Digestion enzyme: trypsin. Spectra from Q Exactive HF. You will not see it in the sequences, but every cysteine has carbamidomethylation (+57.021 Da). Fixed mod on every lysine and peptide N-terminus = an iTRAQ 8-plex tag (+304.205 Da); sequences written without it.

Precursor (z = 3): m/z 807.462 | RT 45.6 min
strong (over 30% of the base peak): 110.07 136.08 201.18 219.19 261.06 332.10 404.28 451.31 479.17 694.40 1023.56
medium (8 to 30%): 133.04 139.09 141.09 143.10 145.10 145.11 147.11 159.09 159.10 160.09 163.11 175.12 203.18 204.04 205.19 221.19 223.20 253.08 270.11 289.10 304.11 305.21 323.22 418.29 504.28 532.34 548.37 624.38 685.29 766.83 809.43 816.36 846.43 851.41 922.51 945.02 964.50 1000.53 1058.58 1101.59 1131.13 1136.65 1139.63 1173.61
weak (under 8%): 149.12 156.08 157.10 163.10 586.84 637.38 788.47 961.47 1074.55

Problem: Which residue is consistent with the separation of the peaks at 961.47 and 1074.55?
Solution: The residue mass of leucine or isoleucine (L/I) is 113.08, which matches the gap of 113.08.

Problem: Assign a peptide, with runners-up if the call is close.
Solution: VQPAKDVLDQVDEVTR
Confidence: firm, 99%

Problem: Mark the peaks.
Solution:
175.12	y1
404.28	b1
504.28	y4
532.34	b2
624.38	b6++
846.43	y7
945.02	y14++
961.47	y8
1000.53	y15-NH3++
1023.56	b13++
1074.55	y9
1173.61	y10